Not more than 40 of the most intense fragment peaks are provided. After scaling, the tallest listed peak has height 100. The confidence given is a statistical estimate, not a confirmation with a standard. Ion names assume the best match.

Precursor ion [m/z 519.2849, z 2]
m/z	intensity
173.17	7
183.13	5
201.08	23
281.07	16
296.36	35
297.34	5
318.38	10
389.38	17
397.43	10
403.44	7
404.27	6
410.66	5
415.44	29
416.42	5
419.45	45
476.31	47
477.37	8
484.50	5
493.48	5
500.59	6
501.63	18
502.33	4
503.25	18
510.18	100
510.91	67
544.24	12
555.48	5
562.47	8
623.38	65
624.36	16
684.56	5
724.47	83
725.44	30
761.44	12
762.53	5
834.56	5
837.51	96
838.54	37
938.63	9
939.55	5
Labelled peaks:
y3 318.38
y4 389.38
y5 476.31
y6 623.38
y7 724.47
y8 837.51
y8^2+ 419.45
y9 938.63
b2 201.08
b4 415.44
b5 562.47
b8 834.56
b2-H2O 183.13
b3-H2O 296.36
b4-H2O 397.43
a2 173.17
precursor-H2O^2+ 510.18
b4 13C 416.42
y5 13C 477.37
y6 13C 624.36
y7 13C 725.44
y8 13C 838.54
y9 13C 939.55
Proposed peptide: VTITFSANGK - confident, 99%
PTMs: none
Formula: C46H76N12O15
Monoisotopic mass: 1036.5553 Da
Share of listed intensity explained: 78%
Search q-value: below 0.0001
Observed mass: 1036.555 Da
Order not fixed by the main ion series: G9-K10

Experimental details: Species listed for the study: Bathymodiolus thermophilus and Bathymodiolus azoricus. The sample: material: gill tissue. Proteins were cut into peptides with trypsin. The fragment scans are low resolution (about ±0.5 m/z).